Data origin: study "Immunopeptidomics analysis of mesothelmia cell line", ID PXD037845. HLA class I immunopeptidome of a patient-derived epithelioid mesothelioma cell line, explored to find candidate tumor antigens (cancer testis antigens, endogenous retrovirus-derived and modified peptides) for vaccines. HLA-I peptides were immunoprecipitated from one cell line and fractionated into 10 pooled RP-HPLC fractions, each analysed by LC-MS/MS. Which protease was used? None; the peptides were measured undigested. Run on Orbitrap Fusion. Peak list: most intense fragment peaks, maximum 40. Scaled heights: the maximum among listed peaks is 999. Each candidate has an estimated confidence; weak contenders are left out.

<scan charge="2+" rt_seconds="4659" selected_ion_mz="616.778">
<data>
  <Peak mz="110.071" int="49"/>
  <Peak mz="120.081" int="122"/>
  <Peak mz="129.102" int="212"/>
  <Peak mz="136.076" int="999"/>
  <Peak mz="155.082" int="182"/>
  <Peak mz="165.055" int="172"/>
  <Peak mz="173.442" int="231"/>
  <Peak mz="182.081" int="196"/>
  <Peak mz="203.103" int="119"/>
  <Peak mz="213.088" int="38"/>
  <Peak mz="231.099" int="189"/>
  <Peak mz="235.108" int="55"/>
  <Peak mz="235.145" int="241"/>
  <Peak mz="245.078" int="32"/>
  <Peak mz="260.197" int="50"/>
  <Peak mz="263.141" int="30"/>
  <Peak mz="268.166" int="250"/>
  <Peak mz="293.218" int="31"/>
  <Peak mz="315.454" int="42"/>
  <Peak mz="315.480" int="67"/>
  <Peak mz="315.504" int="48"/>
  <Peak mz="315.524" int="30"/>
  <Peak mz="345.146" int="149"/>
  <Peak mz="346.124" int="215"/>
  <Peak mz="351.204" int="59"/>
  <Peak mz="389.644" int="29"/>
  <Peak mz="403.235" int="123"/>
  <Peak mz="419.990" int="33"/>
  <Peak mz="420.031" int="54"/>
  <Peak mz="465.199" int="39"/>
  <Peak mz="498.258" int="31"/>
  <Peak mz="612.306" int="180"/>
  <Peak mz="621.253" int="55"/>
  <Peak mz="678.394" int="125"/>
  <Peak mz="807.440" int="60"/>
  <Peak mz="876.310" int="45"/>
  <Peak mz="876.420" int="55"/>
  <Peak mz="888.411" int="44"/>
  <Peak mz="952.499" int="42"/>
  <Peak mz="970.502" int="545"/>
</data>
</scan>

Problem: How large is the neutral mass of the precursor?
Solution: The m/z less the proton mass (1.00728), all multiplied by 2, is 1231.541 Da.

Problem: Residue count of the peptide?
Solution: 10 residues long.

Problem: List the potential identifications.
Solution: TEDFQPGLYY
Est. probability: 0.99

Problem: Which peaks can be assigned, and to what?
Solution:
- Y immonium, 136.076
- int(PGL), 268.166
- b3, 346.124
- y1, 182.081
- b2, 231.099
- int(PG), 155.082
- y5, 612.306
- y2, 345.146
- F immonium, 120.081
- a2, 203.103
- b5, 621.253
- b8, 888.411
- b2-H2O, 213.088
- int(ED), 245.078

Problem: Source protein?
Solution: Alsin (ALS2, Q96Q42), residues 628 to 637.

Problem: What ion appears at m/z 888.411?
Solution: The signal at m/z 888.411 is annotated b8: the first 8 residues (TEDFQPGL), charge 1+.

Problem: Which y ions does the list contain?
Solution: y1, y2 and y5.